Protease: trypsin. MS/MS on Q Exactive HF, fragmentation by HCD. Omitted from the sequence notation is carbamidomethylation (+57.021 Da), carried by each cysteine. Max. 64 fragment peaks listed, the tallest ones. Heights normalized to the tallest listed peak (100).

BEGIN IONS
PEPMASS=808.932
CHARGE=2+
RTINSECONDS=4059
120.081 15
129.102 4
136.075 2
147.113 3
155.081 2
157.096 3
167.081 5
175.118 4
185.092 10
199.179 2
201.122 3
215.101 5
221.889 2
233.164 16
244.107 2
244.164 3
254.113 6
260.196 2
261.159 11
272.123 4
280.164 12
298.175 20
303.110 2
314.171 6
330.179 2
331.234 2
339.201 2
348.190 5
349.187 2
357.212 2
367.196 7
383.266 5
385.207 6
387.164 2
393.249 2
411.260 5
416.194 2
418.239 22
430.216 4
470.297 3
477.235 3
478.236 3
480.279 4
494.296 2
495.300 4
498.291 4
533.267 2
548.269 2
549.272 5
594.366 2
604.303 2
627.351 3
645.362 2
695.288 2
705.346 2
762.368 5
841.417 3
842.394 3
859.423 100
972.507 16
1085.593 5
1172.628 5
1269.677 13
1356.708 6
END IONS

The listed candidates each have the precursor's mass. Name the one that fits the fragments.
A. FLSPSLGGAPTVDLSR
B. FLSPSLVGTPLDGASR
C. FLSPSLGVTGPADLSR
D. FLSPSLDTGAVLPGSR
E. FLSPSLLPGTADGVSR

E. Number of matched b and y ions: 9 for A, 9 for B, 9 for C, 9 for D and 16 for E.

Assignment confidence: 99%
Fragment matches: imm(F) at 120.081 | int. GV-28 at 129.102 | int. PG at 155.081 | int. GV at 157.096 | int. SP-18 at 167.081 | y1 at 175.118 | int. SP at 185.092 | int. LS at 201.122 | a2 at 233.164 | int. SPS-18 at 254.113 | b2 at 261.159 | int. SPS at 272.123 | int. LSP-18 at 280.164 | int. LSP at 298.175 | b3-18 at 330.179 | b3 at 348.190 | int. LSPS at 385.207 | int. PSLL at 411.260 | y4 at 418.239 | y9^2+ at 430.216 | y5 at 533.267 | y6 at 604.303 | b6-18 at 627.351 | b6 at 645.362 | y7 at 705.346 | y8 at 762.368 | y9-18 at 841.417 | y9-17 at 842.394 | y9 at 859.423 | y10 at 972.507 | y11 at 1085.593 | y12 at 1172.628 | y13 at 1269.677 | y14 at 1356.708